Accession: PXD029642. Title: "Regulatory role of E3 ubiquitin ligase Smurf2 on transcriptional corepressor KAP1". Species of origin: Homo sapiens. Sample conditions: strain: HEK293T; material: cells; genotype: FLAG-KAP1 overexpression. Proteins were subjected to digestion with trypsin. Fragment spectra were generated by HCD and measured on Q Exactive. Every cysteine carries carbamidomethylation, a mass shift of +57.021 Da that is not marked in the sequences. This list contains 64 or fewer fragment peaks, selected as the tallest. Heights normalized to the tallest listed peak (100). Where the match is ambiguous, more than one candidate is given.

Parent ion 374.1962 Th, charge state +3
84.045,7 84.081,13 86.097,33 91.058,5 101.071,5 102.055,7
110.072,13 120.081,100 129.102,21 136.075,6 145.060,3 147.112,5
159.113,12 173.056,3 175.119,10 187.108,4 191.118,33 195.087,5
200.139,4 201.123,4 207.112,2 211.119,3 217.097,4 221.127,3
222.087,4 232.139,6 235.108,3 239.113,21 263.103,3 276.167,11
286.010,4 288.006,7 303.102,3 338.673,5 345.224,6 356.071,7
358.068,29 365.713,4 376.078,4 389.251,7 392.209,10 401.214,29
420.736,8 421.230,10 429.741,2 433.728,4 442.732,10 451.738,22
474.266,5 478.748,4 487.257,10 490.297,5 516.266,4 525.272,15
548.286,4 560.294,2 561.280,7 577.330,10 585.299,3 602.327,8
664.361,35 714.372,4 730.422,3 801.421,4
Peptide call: AFTHSSTLTR 99%
Monoisotopic mass: 1119.5673 Da; Bonds covered: 9 of 9; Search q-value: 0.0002; Precursor neutral mass: 1119.567 Da; Order not shown by the fragments: none
Fragment ions: imm L/I = 86.097 | imm H = 110.072 | imm F = 120.081 | y1 = 175.119 | a2 = 191.118 | internal TH-28 = 211.119 | internal TH = 239.113 | y2 = 276.167 | y3 = 389.251 | y7-18^2+ = 392.209 | y7^2+ = 401.214 | y8-18^2+ = 442.732 | y8^2+ = 451.738 | y4 = 490.297 | y9-18^2+ = 516.266 | y9^2+ = 525.272 | y5 = 577.330 | y6 = 664.361 | y7 = 801.421